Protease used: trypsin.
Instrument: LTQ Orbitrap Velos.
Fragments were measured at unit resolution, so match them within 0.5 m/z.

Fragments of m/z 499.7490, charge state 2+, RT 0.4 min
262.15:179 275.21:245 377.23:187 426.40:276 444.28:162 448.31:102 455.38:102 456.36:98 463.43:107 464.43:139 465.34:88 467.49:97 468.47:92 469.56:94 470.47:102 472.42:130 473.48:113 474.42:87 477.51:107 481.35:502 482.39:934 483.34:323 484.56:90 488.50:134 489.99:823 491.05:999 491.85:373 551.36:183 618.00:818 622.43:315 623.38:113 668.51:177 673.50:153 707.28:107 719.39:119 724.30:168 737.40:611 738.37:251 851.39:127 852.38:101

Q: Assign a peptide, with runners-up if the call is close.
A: FNDAFEKK (high, 99%)

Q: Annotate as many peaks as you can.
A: 262.15 (b2), 275.21 (y2), 377.23 (b3), 426.40 (y7^2+), 448.31 (b4), 491.05 (precursor-H2O^2+), 551.36 (y4), 622.43 (y5), 623.38 (y5 13C), 707.28 (b6-NH3), 719.39 (y6-H2O), 724.30 (b6), 737.40 (y6), 738.37 (y6 13C), 851.39 (y7)